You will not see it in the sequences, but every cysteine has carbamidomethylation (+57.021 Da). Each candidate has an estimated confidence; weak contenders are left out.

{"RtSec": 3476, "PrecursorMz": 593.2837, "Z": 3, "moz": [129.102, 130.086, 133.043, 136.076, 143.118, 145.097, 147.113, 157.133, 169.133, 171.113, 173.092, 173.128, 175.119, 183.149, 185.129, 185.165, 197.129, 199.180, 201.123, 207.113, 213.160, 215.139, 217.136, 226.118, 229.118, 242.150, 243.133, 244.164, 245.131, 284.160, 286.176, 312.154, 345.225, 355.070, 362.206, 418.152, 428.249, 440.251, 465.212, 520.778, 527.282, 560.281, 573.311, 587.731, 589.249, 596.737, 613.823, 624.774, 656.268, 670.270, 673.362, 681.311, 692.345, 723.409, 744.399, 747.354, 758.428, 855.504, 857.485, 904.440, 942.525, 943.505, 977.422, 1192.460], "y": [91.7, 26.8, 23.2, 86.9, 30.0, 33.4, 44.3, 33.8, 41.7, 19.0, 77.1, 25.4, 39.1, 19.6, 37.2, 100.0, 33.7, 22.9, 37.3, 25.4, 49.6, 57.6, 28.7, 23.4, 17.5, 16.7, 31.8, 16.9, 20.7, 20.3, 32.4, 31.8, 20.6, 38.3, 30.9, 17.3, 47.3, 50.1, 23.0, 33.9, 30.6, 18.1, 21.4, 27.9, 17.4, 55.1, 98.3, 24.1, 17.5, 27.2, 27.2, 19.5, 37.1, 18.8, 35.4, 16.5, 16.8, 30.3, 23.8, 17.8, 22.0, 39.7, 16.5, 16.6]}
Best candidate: TALMLAAEGGHYECVR, 0.90
PTMs: only the fixed ones | Calculated mass: 1776.8287 Da | Share of listed intensity explained: 17% | Bonds covered: 6 of 15 | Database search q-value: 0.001 | Protein: Kinase, NEK (GL50803_00102034, A8BJ55) | Position in protein: 419-434 | Neutral mass: 1776.829 Da
Peaks accounted for: 133.043 is immonium C(cam), 136.076 is immonium Y, 145.097 is a2, 173.092 is b2, 175.119 is y1, 286.176 is b3, 624.774 is y11 2+, 681.311 is y12 2+, 977.422 is y8

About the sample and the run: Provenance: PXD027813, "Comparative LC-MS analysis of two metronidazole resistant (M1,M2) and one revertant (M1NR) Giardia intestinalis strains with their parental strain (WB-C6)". Sample source (organism): Giardia lamblia ATCC 50803. Experimental condition: material: trophozoite cells; medium: TYI-S-33; strain: WB-C6; genotype: parental, metronidazole sensitive. The enzyme used for digestion was trypsin. The measurements used Q Exactive Plus as the mass spectrometer and HCD for fragmentation.